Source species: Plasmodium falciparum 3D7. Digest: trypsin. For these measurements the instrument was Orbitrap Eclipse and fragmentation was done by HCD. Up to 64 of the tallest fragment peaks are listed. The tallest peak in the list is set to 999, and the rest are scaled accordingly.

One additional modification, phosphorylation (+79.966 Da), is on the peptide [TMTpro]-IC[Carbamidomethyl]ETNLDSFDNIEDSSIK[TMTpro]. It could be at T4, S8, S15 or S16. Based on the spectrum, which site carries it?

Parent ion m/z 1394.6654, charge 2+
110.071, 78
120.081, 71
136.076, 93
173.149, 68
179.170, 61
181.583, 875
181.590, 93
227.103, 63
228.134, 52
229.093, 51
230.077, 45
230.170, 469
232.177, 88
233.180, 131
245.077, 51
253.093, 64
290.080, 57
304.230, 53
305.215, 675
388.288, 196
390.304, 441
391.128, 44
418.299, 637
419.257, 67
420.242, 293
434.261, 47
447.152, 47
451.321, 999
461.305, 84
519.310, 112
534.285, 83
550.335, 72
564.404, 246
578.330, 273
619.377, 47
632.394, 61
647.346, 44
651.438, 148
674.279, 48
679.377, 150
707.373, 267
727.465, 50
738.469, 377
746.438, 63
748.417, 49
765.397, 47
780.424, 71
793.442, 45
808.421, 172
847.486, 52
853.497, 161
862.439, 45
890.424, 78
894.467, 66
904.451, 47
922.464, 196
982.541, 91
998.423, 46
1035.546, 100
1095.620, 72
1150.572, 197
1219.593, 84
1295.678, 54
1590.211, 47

The site of modification is S8; the peptide is [TMTpro]-IC[Carbamidomethyl]ETNLDS[Phospho]FDNIEDSSIK[TMTpro]. Checked against b4 at 808.421, b5 at 922.464 and b7 at 1150.572: S8 fits, no fit for T4. Compatible with y4 at 738.469, y5 at 853.497 and y6 at 982.541: S8. Not compatible: S15. y3 at 651.438, y4 at 738.469 and y5 at 853.497 can be matched with the modification on S8, but not with it on S16.

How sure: 0.99
Peak identities: y1 451.321, y2 564.404, y3 651.438, y4 738.469, y5 853.497, y6 982.541, y7 1095.620, b1 418.299, b2 578.330, b3 707.373, b4 808.421, b5 922.464, b6 1035.546, b7 1150.572, b5-H2O 904.451, b8-H3PO4 1219.593, a1 390.304, a2 550.335, a3 679.377, a4 780.424, a5 894.467, internal NL 228.134, internal DN 230.077, internal ED 245.077, internal C[Carbamidomethyl]E 290.080, internal C[Carbamidomethyl]ET 391.128, imm F 120.081, tag ion 305.215